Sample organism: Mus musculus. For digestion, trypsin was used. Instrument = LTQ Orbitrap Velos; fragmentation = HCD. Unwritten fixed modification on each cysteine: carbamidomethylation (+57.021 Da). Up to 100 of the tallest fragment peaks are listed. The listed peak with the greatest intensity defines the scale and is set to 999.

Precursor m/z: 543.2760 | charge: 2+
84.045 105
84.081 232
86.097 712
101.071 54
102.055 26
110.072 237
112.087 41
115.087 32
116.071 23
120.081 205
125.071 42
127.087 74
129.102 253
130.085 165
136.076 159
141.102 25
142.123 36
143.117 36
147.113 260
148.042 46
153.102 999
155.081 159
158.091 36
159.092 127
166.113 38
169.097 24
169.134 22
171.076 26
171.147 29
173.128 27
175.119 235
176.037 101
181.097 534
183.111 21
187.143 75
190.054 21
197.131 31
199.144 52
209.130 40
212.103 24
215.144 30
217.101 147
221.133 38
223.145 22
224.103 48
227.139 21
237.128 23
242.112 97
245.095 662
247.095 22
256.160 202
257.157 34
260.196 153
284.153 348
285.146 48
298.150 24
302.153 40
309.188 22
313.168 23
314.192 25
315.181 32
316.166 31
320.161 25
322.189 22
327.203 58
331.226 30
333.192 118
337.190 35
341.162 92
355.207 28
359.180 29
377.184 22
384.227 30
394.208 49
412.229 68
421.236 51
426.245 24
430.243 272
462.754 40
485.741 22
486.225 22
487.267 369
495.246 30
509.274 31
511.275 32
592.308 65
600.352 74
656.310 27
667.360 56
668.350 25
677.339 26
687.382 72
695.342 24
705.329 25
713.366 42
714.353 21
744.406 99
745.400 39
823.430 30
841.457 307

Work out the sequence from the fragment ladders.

The precursor ion at m/z 543.2760 carries charge 2+, so its neutral mass is 1084.537 Da.

y ladder as read from the C-terminus, with water plus a proton (19.018) as the base:
y1 147.113: +128.095 = K
y2 333.192: +186.079 = W
y3 430.243: +97.051 = P
y4 487.267: +57.024 = G
y5 600.352: +113.085 = L/I
y6 687.382: +87.030 = S
y7 744.406: +57.024 = G
y8 841.457: +97.051 = P
Last y ion to whole peptide (MH+): 244.09 = a mass that would fit D + E, or M(+15.99) + P

b series, reading in from the N-terminus, initial value a proton (1.007):
b2 245.095: +244.088 = a mass that would fit D + E, or M(+15.99) + P
b ion 656.310: +411.215 = unidentified residues
From the last b ion up to MH+ less water: 411.22 = unidentified residues

From these steps alone: [244.088 Da]PGSLGPWK. Leu and Ile weigh the same, so both are written L.

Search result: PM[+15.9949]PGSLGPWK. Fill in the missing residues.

The gap of 244.088 is PM[+15.9949], calculated 244.088.
The whole peptide comes to 1084.538 Da, against 1084.537 measured.

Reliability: firm
Marked peaks: {"84.081": "imm(K-NH3)", "86.097": "imm(L/I)", "129.102": "y1-H2O", "130.085": "y1-NH3", "147.113": "y1", "159.092": "imm(W)", "181.097": "b2-CH4SO", "217.101": "a2", "224.103": "internal PGS-H2O", "242.112": "internal PGS", "245.095": "b2", "315.181": "y2-H2O", "316.166": "y2-NH3", "333.192": "y2", "341.162": "internal GPW", "412.229": "y8-H2O++", "421.236": "y8++", "430.243": "y3", "485.741": "y9-H2O++", "487.267": "y4", "509.274": "internal PGSLGP", "511.275": "prec-CH4SO++", "592.308": "b7-CH4SO", "600.352": "y5", "656.310": "b7", "687.382": "y6", "744.406": "y7", "841.457": "y8"}